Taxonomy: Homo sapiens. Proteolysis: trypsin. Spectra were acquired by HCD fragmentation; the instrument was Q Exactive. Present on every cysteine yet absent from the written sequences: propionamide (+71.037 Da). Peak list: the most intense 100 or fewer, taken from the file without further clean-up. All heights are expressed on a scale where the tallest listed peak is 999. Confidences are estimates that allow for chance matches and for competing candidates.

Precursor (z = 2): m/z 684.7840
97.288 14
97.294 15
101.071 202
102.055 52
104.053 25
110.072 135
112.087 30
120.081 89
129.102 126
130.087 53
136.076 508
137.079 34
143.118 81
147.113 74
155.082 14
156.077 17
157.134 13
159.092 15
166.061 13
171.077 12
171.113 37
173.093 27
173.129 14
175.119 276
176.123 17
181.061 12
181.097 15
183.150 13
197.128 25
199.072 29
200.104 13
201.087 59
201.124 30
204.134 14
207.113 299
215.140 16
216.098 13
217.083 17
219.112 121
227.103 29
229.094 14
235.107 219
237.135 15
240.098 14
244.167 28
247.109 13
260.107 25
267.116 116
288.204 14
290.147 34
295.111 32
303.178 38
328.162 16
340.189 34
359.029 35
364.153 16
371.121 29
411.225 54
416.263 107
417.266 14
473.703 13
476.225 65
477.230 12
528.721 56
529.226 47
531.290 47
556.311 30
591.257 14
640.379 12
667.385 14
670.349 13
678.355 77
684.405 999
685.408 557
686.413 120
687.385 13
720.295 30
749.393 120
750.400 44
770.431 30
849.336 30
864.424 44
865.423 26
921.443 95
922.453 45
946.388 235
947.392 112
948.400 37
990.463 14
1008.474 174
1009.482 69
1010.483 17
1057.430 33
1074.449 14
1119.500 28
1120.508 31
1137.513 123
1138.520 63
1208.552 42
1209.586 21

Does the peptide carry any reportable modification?
No, none.

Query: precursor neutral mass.
Multiplying (m/z − 1.00728) by 2 gives a neutral mass of 1367.553 Da.

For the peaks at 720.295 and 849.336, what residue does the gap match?
The spacing comes out at 129.041. That corresponds to glutamate (E), residue mass 129.043.

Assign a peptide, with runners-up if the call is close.
YMQPEEDWDR 90%

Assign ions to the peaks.
imm. Q (101.071) | imm. E (102.055) | imm. M (104.053) | imm. R-NH3 (112.087) | imm. Y (136.076) | imm. Y isotope (137.079) | imm. W (159.092) | y1 (175.119) | y1 isotope (176.123) | a2 (267.116) | y2 (290.147) | b2 (295.111) | y7++ (473.703) | y3 (476.225) | y3 isotope (477.230) | y8-H2O++ (528.721) | y8-H2O++ isotope (529.226) | y4 (591.257) | y5 (720.295) | y6 (849.336) | y7 (946.388) | y7 isotope (947.392) | y7 2nd isotope (948.400) | y8-NH3 (1057.430) | y8 (1074.449)